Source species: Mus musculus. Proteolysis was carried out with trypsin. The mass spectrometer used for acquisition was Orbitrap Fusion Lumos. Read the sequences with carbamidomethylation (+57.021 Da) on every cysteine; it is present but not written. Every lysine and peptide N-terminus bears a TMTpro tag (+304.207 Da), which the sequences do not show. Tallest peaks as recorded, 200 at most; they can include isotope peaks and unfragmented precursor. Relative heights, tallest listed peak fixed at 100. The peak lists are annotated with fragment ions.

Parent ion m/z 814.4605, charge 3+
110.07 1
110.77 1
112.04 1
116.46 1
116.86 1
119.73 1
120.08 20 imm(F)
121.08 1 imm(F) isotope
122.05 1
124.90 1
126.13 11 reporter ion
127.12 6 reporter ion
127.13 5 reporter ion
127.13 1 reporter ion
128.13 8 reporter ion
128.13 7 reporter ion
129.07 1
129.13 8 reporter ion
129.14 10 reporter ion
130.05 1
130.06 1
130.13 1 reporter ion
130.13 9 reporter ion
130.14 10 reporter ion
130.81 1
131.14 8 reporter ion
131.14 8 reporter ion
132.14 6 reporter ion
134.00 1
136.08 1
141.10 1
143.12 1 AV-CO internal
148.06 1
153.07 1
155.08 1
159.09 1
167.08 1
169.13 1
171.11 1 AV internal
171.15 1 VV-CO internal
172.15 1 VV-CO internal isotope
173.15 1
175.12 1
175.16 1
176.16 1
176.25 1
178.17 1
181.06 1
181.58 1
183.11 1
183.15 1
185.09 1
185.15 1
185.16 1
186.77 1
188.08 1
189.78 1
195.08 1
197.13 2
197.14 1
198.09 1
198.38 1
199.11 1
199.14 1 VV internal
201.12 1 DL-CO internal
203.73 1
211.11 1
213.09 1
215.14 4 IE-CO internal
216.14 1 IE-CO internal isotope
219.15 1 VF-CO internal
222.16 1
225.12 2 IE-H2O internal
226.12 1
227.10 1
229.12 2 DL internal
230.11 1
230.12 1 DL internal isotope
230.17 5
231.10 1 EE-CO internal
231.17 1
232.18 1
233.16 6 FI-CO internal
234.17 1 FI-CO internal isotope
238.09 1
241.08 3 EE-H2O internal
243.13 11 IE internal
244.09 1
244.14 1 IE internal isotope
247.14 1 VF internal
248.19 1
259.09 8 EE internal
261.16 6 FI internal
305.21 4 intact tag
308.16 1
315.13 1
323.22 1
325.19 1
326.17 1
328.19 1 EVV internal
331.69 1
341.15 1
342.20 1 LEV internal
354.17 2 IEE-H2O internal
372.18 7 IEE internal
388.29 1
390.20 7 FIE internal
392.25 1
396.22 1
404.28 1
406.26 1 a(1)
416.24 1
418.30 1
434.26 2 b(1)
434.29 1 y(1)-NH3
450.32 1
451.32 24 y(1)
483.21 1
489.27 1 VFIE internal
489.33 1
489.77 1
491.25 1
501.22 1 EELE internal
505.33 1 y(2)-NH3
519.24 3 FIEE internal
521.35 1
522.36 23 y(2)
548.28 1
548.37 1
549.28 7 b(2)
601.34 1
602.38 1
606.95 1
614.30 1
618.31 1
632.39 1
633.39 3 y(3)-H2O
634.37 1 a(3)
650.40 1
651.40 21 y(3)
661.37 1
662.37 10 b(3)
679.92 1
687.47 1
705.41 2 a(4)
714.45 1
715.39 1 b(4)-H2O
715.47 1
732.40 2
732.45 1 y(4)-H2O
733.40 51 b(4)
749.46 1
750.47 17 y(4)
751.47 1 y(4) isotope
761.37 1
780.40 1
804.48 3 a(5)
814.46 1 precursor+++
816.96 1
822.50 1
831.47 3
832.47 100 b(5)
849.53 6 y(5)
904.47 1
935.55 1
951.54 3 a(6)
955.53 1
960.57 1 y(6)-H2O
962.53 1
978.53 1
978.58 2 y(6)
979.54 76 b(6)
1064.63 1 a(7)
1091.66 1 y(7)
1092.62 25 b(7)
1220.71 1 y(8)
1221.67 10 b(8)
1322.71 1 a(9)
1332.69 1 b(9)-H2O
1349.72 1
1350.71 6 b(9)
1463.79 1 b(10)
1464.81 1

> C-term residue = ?
That is lysine (K).

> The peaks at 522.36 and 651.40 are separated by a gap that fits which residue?
For a gap of 129.04, the match is glutamate (E), with residue mass 129.04.

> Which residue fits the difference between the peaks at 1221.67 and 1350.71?
Taking the difference yields 129.04, in agreement with glutamate (E), residue mass 129.04.

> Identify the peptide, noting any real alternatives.
EDLAVFIEELEVVEAK
Match probability: 0.99
Alternative assignments: none

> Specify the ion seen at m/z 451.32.
The signal at m/z 451.32 is annotated y(1): the last residue (K), charge 1+.

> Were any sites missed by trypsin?
Zero.